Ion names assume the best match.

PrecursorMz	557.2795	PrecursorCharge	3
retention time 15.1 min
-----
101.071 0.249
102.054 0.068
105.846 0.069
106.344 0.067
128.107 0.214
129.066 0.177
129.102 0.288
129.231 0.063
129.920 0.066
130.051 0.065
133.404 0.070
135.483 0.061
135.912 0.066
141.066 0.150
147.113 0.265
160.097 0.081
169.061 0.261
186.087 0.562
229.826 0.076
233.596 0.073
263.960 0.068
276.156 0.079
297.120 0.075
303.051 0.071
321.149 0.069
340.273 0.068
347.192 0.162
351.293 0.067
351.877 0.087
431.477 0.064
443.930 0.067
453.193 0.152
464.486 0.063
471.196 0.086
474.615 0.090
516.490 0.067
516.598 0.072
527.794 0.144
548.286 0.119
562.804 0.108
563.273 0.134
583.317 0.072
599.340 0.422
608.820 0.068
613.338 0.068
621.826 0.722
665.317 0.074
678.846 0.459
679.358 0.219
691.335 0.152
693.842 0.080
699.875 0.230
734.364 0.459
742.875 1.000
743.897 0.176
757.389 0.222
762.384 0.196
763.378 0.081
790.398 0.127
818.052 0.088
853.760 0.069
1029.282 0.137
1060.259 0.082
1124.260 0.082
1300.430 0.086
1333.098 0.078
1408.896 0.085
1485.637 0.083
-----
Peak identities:
147.11 y1
276.16 y2
347.19 y3
563.27 y5
621.83 y11²⁺
678.85 y12²⁺
742.88 y13²⁺
186.09 b2
129.10 y1-H2O
734.36 y13-NH3²⁺
169.06 b2-NH3
297.12 b3-NH3
101.07 immonium Q
102.05 immonium E
Assignment: GQQNPRQVAQSEAEK (firm, 98%)
Molecular formula: C67H112N24O26
Theoretical neutral mass: 1668.8180 Da
Precursor error: -0.8 ppm
Cleavages seen: 7 of 14
Protein match: Zinc finger CCCH domain-containing protein 15 (ZC3H15, Q8WU90)
Protein positions: 53-67
Taxon: Homo sapiens
Observed mass: 1668.817 Da

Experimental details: Sample from Homo sapiens. Which fragmentation method? HCD.